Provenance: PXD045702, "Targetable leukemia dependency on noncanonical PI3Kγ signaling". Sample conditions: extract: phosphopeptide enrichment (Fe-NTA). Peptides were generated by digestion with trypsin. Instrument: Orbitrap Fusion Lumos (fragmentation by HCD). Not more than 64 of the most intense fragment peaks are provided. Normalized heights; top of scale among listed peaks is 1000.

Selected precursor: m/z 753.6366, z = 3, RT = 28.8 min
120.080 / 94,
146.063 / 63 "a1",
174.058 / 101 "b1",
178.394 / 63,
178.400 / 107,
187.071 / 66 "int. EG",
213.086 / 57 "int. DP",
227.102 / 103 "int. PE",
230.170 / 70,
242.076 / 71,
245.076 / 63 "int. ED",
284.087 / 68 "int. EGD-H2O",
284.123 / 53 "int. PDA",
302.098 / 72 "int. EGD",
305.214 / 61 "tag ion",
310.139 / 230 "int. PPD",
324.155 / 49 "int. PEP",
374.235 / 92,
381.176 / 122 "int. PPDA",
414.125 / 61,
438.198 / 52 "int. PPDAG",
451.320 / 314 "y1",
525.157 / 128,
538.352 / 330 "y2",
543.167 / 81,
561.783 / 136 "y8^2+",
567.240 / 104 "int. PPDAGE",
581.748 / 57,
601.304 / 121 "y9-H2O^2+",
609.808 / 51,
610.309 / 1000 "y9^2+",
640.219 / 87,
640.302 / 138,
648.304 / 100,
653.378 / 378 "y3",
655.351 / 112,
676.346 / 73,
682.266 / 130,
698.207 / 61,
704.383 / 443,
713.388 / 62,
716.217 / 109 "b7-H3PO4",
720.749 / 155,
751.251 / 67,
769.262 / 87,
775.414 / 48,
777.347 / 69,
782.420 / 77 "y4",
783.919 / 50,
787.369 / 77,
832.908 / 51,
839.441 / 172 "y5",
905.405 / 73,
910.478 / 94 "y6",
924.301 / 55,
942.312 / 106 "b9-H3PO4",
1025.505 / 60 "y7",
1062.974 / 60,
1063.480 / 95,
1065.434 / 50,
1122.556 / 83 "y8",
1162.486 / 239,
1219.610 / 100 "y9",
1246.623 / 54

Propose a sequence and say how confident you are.
  [Acetyl]-MEGDGS[Phospho]DPEPPDAGEDSK[TMTpro] | firm

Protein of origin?
CXXC-type zinc finger protein 1 (CXXC1, Q9P0U4), residues 1 to 18.

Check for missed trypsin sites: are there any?
No missed sites.

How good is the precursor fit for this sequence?
-0.7 ppm, based on a calculated m/z of 753.6371.

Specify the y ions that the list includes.
y1, y2, y3, y4, y5, y6, y7, y8 and y9.